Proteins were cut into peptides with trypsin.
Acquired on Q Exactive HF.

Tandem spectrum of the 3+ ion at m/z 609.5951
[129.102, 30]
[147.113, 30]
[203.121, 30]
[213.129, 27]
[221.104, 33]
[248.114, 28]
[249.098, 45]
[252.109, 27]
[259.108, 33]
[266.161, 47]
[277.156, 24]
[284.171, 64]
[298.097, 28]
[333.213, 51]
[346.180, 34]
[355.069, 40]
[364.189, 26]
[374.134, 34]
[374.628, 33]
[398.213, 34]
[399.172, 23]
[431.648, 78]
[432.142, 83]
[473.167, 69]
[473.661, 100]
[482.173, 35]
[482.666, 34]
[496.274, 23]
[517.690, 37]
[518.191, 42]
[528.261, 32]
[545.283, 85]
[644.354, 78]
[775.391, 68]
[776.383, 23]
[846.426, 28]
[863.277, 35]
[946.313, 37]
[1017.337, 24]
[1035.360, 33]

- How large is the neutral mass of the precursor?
  Multiplying (m/z − 1.00728) by 3 gives a neutral mass of 1825.763 Da.

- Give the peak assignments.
  147.113  y1
284.171  y2
398.213  y3
545.283  y4
644.354  y5
775.391  y6
846.426  y7
129.102  y1-H2O
266.161  y2-H2O
528.261  y4-NH3
248.114  b2-H2O
249.098  b2-NH3
374.134  b6-H2O^2+
374.628  b6-NH3^2+
863.277  b7-NH3
431.648  b7-H2O^2+
432.142  b7-NH3^2+
482.173  b8-H2O^2+
482.666  b8-NH3^2+
1035.360  b9-NH3
517.690  b9-H2O^2+
252.109  internal-NH
298.097  internal-HC(cam)
518.191  b9-H2O^2+ isotope

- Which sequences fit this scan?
  QHC(cam)HSDDTAMVFNHK
Estimated probability: 0.99